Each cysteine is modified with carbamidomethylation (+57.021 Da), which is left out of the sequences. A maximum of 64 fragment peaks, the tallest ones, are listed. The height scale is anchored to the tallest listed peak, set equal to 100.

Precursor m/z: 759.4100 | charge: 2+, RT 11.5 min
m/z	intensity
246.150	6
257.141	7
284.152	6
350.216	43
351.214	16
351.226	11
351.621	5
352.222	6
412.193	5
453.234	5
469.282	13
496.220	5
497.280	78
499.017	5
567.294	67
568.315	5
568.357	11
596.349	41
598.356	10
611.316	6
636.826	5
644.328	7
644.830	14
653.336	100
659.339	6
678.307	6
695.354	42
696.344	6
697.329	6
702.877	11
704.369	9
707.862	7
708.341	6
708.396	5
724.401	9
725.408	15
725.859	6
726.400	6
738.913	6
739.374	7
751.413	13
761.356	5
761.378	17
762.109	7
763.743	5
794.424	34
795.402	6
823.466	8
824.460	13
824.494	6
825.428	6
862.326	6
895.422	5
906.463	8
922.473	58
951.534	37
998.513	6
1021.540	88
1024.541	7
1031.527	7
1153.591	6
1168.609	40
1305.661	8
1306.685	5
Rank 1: LVHFVQVQPSHAR
Confidence: confident, 99%
Runners-up: n/a
PTMs: none | Precursor mass error: -13.7 ppm | Share of listed intensity explained: 69% | Backbone bonds with an ion: 10 of 12 | Precursor neutral mass: 1516.805 Da | Stretches of unproven order: P9-S10, A12-R13
Annotation: [(246.150, "y(2)"), (350.216, "b(3)"), (453.234, "y(8)-NH3²⁺"), (497.280, "b(4)"), (567.294, "y(5)"), (568.315, "b(10)²⁺"), (568.357, "a(5)"), (596.349, "b(5)"), (636.826, "b(11)²⁺"), (644.328, "y(11)-H2O²⁺"), (644.830, "y(11)-NH3²⁺"), (653.336, "y(11)²⁺"), (695.354, "y(6)"), (702.877, "y(12)²⁺"), (724.401, "b(6)"), (794.424, "y(7)"), (823.466, "b(7)"), (922.473, "y(8)"), (951.534, "b(8)"), (1021.540, "y(9)"), (1168.609, "y(10)"), (1305.661, "y(11)")]

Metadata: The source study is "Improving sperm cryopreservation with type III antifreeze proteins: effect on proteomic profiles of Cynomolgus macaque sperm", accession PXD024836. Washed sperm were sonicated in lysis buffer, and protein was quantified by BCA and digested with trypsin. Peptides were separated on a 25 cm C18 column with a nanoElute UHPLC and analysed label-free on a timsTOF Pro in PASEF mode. Experimental condition: organism: Macaca fascicularis; material: sperm. Digest: trypsin. The mass spectrometer was timsTOF Pro.